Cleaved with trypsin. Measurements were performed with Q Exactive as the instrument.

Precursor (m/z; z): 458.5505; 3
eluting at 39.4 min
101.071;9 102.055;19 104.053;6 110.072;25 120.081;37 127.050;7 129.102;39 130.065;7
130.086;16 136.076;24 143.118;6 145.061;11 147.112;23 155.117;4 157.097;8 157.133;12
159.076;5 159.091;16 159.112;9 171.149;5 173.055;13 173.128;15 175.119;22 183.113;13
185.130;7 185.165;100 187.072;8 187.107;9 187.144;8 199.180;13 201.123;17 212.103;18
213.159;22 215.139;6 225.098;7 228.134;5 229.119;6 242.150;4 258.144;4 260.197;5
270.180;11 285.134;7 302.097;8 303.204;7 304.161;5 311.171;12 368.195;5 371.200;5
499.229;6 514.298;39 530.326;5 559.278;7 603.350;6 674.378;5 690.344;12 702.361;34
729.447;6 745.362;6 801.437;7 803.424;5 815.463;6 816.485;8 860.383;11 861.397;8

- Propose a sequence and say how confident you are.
  DGEVIDWTSHSK (99%)

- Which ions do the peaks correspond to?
  102.055  imm. E
110.072  imm. H
129.102  y1-H2O
130.086  y1-NH3
145.061  a2
147.112  y1
159.091  imm. W
173.055  b2
302.097  b3
371.200  y3
559.278  y5
745.362  y6
860.383  y7

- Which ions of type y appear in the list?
  y1, y3, y5, y6 and y7.